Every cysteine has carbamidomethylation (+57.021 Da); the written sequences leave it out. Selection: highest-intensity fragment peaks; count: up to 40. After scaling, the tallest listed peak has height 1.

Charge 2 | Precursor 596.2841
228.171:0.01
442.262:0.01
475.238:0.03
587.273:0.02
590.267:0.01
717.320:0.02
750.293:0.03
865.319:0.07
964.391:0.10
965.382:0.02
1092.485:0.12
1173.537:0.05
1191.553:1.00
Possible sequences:
1. VKVDCDHYR, probability 90%
Backbone bonds with an ion: 6 of 8
Matched peaks:
228.171: b2
442.262: b4
475.238: y3
587.273: p-H2O 2+
590.267: y4
717.320: b6
750.293: y5
865.319: y6
964.391: y7
1092.485: y8
1191.553: p

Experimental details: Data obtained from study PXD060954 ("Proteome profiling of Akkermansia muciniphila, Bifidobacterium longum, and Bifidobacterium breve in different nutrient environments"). Origin (species): Akkermansia muciniphila ATCC BAA-835. Sample conditions: strain: ATCC BAA-835; treatment: monoculture; medium: BHI base medium; material: cell pellet; time: 24 h. Protease for the digest: trypsin. Recorded on timsTOF Pro.